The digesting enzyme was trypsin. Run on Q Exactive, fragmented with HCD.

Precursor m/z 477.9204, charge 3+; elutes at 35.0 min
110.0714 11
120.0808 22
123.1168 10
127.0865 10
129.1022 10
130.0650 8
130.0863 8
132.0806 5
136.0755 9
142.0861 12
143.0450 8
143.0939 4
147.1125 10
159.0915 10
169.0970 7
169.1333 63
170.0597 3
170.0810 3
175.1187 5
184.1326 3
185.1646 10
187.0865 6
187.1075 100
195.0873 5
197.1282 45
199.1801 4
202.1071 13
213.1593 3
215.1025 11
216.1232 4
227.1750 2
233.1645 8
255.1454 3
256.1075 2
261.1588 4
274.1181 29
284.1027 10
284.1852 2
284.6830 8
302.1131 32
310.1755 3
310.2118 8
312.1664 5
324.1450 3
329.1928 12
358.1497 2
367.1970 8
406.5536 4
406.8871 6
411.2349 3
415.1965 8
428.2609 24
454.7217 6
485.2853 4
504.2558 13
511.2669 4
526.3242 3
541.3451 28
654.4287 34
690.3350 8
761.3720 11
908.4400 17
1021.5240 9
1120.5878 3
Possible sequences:
- DVPVIFAWHGYK (99%)
PTMs: none
Molecular formula: C71H98N16O16
Monoisotopic mass: 1430.7347 Da
Mass error: +3.3 ppm
Share of listed intensity explained: 39%
Backbone bonds with an ion: 10 of 11
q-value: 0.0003
Labelled peaks: {"147.1125": "y1", "310.1755": "y2", "367.1970": "y3", "504.2558": "y4", "690.3350": "y5", "761.3720": "y6", "908.4400": "y7", "454.7217": "y7 2+", "1021.5240": "y8", "511.2669": "y8 2+", "1120.5878": "y9", "406.5536": "y10 3+", "215.1025": "b2", "129.1022": "y1-H2O", "130.0863": "y1-NH3", "187.1075": "a2", "310.2118": "PVI internal", "358.1497": "HGY internal", "110.0714": "H immonium", "120.0808": "F immonium", "136.0755": "Y immonium", "159.0915": "W immonium", "406.8871": "y10 3+ 13C"}